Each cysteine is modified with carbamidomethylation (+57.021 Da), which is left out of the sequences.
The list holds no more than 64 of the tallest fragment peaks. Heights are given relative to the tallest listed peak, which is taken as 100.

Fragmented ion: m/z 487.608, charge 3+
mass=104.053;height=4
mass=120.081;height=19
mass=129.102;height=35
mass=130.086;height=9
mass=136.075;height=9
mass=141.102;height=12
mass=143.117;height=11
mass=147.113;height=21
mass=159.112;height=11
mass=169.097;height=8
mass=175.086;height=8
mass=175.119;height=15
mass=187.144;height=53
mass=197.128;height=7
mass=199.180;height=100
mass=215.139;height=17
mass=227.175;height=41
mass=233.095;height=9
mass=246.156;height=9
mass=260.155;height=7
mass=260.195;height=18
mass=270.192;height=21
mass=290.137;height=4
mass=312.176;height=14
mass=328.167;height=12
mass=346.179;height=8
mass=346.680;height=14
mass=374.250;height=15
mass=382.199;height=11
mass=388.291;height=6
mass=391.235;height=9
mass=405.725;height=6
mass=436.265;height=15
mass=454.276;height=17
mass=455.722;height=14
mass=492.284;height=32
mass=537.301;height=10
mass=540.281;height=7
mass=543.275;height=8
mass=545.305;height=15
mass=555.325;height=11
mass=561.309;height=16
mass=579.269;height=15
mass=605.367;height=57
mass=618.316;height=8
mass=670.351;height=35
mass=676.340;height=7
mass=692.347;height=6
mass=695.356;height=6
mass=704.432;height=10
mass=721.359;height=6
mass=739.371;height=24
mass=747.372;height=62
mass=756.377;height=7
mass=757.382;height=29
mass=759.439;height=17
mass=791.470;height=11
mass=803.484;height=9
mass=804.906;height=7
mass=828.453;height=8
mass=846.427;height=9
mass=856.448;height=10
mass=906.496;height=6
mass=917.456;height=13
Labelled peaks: 147.113: y1+ +K, 260.195: y2+ +L, 391.235: y3+ +M, 492.284: y4+ +T, 605.367: y5+ +L, 704.432: y6+ +V, 791.470: y7+ +S, 906.496: y8+ +D, 270.192: b2+ +RL, 454.276: b4+ +PS, 555.325: b5+ +T, 670.351: b6+ +D, 757.382: b7+ +S, 856.448: b8+ +V, 129.102: y1-H2O+, 130.086: y1-NH3+, 175.119: b3-H2O++, 436.265: b4-H2O+, 739.371: b7-H2O+, 828.453: a8+, 328.167: int LTM-H2O, 346.179: int LTM, 104.053: immonium M
Top candidate: RLPSTDSVLTMLK
ID confidence: confident
Alternatives: n/a
PTMs: none
Chemical formula: C63H113N17O20S
Calculated monoisotopic mass: 1459.8069 Da
Share of listed intensity explained: 40%
Bonds covered: 10 of 12
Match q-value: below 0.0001
Protein: Trehalose-6-phosphate synthase (100120006, A0A7M7IZH9)
Residues: 747-759
Organism: Nasonia vitripennis
Order taken from the database: R1-L2, P3-S4

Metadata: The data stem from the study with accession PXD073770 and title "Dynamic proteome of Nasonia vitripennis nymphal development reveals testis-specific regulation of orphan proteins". Sample from Nasonia vitripennis. Enzyme used for proteolysis: trypsin. The peptides were measured on Q Exactive HF.